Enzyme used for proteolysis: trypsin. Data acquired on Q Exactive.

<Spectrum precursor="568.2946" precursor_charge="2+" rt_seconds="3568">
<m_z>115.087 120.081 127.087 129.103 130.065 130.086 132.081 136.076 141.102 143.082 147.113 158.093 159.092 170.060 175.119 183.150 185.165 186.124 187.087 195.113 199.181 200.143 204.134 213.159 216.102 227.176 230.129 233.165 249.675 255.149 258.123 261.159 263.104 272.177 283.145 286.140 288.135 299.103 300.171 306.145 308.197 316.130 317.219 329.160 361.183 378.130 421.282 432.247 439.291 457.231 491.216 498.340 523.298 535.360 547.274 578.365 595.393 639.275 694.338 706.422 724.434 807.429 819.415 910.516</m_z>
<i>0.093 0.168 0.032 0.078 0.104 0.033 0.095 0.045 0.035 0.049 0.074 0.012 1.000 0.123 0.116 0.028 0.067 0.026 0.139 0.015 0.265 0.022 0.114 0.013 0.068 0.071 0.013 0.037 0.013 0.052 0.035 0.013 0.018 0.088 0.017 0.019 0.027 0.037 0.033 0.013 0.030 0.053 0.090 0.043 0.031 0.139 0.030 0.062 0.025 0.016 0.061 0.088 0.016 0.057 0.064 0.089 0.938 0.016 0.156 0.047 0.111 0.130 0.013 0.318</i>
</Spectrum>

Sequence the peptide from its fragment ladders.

A precursor at m/z 568.2946 with charge 2+ means a neutral mass of 1134.575 Da.

y ladder from the C-terminus, baseline water + proton = 19.018:
y1 147.113: +128.095 = K
y2 204.134: +57.021 = G
y3 317.219: +113.085 = L/I
y4 432.247: +115.028 = D
y5 547.274: +115.027 = D
y6 694.338: +147.064 = F
y7 807.429: +113.091 = L/I
From: last y ion; to: whole peptide (MH+); difference: 328.15 = an unassigned stretch

b-ion series, N-terminus onward, starting at 1.007 (a proton):
b2 143.082: +142.075 = maybe A + A
b3 329.160: +186.078 = W

These steps get as far as (142.075 Da)WLFDDLGK, leaving the gaps open. Leu and Ile weigh the same, so both are written L.

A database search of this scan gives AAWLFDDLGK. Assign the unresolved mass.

142.075 Da is AA, whose residues add up to 142.074.
Calculated mass 1134.571 Da; observed 1134.575 Da.

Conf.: 0.99
Assigned peaks: 147.113 [y1], 204.134 [y2], 317.219 [y3], 432.247 [y4], 547.274 [y5], 694.338 [y6], 807.429 [y7], 143.082 [b2], 329.160 [b3], 129.103 [y1-H2O], 130.086 [y1-NH3], 186.124 [y2-H2O], 115.087 [a2], 286.140 [internal-DLG], 378.130 [internal-FDD], 491.216 [internal-LFDD], 120.081 [imm(F)], 159.092 [imm(W)]
Likely interfering peptide: IIWEPPILR, 2+, precursor 568.85. Ions: 175.119 [y1], 227.176 [b2], 498.340 [y4], 595.393 [y5], 724.434 [y6], 910.516 [y7]